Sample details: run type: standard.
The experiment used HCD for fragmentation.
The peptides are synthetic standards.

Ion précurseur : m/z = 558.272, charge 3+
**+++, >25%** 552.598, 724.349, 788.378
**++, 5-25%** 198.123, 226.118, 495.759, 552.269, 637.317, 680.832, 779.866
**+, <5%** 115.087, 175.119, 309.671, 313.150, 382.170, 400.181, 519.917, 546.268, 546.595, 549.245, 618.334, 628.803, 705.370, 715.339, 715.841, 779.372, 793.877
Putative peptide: PQSSPADRESPFQAR
Confidence: 99%
Mods: none
Chemical formula: C70H109N23O25
Measured neutral mass: 1671.794 Da
Stretches of unproven order: P5-D7, R8-E9, P11-A14
Assignments:
* 175.119 = y1
* 198.123 = a2
* 226.118 = b2
* 309.671 = y5 2+
* 313.150 = b3
* 382.170 = b4-H2O
* 400.181 = b4
* 495.759 = y8 2+
* 552.269 = precursor-H2O 3+
* 552.598 = precursor-NH3 3+
* 618.334 = y5
* 628.803 = y11-NH3 2+
* 637.317 = y11 2+
* 680.832 = y12 2+
* 705.370 = y6
* 715.339 = y13-H2O 2+
* 715.841 = y13-NH3 2+
* 724.349 = y13 2+
* 779.372 = y14-H2O 2+
* 779.866 = y14-NH3 2+
* 788.378 = y14 2+